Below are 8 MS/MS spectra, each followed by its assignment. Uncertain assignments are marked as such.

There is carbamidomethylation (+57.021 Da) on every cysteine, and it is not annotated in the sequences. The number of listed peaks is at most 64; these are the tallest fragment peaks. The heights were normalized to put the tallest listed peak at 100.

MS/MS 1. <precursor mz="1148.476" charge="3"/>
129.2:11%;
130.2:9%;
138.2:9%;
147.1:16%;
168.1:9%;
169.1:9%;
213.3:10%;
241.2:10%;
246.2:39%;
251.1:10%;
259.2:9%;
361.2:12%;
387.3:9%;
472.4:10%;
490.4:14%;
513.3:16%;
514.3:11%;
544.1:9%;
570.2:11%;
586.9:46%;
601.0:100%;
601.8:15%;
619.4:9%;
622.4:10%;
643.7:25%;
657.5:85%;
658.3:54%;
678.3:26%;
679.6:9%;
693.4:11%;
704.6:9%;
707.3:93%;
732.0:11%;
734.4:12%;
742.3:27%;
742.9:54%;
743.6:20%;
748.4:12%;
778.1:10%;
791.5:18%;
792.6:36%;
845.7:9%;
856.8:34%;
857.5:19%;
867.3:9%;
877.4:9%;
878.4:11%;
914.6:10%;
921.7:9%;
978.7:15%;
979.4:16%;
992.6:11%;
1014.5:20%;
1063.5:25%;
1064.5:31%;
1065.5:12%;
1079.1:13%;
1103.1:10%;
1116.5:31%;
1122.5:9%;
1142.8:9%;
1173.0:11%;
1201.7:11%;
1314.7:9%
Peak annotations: nothing assigned
Sequence: no peptide assigned

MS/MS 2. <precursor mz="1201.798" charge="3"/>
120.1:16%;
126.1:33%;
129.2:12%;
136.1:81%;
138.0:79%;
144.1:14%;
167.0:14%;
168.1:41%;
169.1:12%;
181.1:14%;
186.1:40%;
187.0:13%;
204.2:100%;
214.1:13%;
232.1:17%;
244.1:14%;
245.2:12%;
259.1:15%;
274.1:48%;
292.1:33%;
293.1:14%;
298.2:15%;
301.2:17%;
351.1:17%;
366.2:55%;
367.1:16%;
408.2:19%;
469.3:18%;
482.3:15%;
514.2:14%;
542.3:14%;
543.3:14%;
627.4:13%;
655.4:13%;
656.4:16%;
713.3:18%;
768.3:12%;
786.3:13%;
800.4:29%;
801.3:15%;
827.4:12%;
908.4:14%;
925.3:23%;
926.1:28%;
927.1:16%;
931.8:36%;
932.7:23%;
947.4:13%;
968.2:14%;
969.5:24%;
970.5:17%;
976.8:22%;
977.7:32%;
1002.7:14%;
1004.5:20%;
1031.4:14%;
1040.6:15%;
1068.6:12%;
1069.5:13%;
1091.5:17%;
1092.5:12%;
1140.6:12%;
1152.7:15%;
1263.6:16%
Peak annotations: nothing assigned
Sequence: not identified

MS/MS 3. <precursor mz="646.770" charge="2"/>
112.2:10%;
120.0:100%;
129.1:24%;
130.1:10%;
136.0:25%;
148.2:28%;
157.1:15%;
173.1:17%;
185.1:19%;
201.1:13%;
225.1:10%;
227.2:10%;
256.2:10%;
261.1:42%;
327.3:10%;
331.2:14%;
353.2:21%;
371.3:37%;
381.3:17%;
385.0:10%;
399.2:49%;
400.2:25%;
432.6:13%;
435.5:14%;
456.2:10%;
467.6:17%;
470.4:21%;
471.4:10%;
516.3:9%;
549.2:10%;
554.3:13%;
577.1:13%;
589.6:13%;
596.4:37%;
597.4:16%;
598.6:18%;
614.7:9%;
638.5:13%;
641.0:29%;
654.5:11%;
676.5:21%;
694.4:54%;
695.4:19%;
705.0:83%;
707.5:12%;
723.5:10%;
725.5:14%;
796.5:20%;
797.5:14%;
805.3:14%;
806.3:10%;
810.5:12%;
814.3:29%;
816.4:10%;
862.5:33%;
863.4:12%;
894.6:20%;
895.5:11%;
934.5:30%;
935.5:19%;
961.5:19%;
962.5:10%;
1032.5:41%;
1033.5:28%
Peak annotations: imm(F) = 120.0, y2+ = 261.1, b9+ = 1032.5, b9-H3PO4+ = 934.5, b7+ = 814.3, b9+ isotope = 1033.5, y1+ = 148.2, a1+ = 129.1, b9-H3PO4+ isotope = 935.5, b8+ = 961.5, b6+ = 654.5, b2+ = 256.2, b5-H2O+ = 549.2, b8+ isotope = 962.5
Sequence: RVS(ph)SGSCFALE [0.55]; or RVSS(ph)GSCFALE [0.40]
Too few site-determining ions to place the modification firmly.

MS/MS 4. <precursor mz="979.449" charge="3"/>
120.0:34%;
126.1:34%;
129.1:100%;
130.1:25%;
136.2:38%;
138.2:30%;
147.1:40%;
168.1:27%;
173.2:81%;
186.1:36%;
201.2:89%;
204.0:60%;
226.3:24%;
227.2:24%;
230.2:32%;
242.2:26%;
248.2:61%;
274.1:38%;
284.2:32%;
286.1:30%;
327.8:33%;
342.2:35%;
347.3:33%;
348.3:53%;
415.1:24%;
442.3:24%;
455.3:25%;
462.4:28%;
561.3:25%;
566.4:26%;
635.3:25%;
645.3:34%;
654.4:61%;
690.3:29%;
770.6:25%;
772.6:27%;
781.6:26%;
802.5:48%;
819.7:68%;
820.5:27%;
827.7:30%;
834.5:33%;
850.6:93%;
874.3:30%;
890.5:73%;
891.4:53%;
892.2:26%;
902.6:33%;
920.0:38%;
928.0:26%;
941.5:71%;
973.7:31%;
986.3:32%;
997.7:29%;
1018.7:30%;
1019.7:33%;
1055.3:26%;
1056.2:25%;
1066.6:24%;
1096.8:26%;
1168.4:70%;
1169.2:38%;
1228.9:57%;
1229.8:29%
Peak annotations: y1-H2O+ = 129.1, b2+ = 201.2, a2+ = 173.2, y8+ = 890.5, y20++ = 1168.4, y2+ = 248.2, b3+ = 348.3, y8+ isotope = 891.4, y1+ = 147.1, imm(F) = 120.0, y3+ = 347.3, parent-H2O+++ = 973.7, y9+ = 1018.7, y6+ = 690.3, y17++ = 997.7, y4+ = 462.4, y10++ = 566.4, y18++ = 1055.3, y5+ = 561.3
Sequence: SLM(ox)SS(ph)PEDLTKDFEELKAEEVDVTK [0.80]; or SLM(ox)S(ph)SPEDLTKDFEELKAEEVDVTK [0.15]
Too few site-determining ions to place the modification firmly.

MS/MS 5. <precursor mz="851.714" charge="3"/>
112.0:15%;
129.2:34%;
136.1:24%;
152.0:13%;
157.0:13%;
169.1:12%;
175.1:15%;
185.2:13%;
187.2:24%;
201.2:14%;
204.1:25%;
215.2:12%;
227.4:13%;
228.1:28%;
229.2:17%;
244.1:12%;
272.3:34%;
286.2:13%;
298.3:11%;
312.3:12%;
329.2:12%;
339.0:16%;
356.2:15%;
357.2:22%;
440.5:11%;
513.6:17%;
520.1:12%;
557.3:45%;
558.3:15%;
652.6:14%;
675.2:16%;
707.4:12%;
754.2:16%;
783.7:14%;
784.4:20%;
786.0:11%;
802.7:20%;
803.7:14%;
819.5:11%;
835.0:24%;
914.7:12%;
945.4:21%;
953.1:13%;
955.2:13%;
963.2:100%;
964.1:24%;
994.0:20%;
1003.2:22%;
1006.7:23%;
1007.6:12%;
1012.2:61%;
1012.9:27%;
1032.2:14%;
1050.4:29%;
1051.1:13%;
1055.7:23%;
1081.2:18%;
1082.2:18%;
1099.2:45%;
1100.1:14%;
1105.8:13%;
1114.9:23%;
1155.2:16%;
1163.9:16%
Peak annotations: y18-H3PO4++ or y17++ = 963.2, y18++ = 1012.2, y5+ = 557.3, y20++ = 1099.2, b2+ = 129.2, y2+ = 272.3, b3+ = 228.1, y3++ = 187.2, y14++ = 835.0, y19++ = 1055.7, b4+ = 357.2, y13++ = 784.4, y5+ isotope = 558.3, y3-NH3+ = 356.2, y1+ = 175.1, a4+ = 329.2, y14-H3PO4++ = 786.0
Sequence: AGVESSPAADTTELSPCRS(ph)PSTPR [0.95]
Explained intensity: 41%; Bond coverage: 11 of 23

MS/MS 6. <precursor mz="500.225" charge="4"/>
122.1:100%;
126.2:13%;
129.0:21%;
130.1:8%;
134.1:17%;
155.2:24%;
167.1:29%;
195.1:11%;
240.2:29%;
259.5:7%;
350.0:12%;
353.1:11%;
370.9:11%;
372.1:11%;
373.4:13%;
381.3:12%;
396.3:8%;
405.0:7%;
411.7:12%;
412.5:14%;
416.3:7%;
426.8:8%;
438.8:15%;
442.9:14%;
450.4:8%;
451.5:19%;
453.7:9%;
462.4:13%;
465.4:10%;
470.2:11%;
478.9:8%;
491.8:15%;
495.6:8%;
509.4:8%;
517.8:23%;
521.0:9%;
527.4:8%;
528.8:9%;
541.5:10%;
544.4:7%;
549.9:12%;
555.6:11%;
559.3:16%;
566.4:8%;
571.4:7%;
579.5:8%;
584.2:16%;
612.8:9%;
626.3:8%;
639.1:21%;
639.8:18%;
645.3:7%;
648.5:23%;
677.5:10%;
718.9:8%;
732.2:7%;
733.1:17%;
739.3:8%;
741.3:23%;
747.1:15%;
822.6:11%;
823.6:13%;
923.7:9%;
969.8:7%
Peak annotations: nothing assigned
Sequence: unidentified

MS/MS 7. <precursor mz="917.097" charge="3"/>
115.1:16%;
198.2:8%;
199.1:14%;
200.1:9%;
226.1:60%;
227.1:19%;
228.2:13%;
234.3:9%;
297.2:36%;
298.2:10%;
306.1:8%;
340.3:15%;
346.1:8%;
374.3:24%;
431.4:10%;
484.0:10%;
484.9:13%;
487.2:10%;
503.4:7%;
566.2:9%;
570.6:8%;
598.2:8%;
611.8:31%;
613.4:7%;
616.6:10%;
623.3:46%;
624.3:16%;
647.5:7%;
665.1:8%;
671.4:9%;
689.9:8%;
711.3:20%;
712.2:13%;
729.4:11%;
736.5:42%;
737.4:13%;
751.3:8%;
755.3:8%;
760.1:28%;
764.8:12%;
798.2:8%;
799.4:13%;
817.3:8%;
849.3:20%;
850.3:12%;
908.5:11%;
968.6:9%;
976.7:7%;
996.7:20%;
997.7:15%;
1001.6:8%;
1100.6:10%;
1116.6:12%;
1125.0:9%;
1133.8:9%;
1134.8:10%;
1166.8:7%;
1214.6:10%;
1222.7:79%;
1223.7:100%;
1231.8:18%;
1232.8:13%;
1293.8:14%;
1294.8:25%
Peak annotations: y11+ = 1222.7, y6+ = 623.3, y7+ = 736.5, y11++ = 611.8, y14++ = 760.1, y9+ = 996.7, b6-H2O+ or y13++ = 711.3, y8+ = 849.3, b11+ = 1231.8, y6+ isotope = 624.3, y9+ isotope = 997.7, b2+ = 199.1, y12+ = 1293.8, y7+ isotope = 737.4, y8+ isotope = 850.3, b14++ = 764.8, b6+ = 729.4, y5+ = 566.2, y2+ = 234.3, y15++ = 817.3, b5-H2O+ = 598.2, b14-H2O++ = 755.3, b12++ = 665.1, b7-H2O+ = 798.2, y12++ = 647.5
Sequence: TPSY(ph)SISSTLNPQAPEFILGCTASK [0.45]; or TPS(ph)YSISSTLNPQAPEFILGCTASK [0.25]; or TPSYS(ph)ISSTLNPQAPEFILGCTASK [0.15]; or T(ph)PSYSISSTLNPQAPEFILGCTASK [0.05]
Too few site-determining ions to place the modification firmly.

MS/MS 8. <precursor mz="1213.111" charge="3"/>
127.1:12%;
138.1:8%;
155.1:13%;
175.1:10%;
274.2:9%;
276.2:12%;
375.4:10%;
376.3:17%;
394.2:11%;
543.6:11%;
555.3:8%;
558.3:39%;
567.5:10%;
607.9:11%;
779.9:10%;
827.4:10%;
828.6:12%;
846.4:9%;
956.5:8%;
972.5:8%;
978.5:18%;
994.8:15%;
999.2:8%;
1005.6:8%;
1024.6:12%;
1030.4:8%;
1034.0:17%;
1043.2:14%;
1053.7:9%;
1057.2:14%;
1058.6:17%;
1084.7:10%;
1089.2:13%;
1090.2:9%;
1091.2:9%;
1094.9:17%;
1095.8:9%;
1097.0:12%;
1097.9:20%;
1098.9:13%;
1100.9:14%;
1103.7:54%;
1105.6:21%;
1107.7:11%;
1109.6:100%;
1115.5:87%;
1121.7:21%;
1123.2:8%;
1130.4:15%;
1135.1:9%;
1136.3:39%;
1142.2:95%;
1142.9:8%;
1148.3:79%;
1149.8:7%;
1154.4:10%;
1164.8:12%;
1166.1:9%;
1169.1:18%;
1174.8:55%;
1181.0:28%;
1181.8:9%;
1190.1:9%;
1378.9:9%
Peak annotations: nothing assigned
Sequence: no peptide assigned

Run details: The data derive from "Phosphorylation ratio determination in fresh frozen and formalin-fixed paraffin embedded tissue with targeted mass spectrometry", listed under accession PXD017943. Sample from Homo sapiens. Spectra were acquired on Orbitrap Fusion Lumos. Fragment m/z values are accurate only to about 0.5.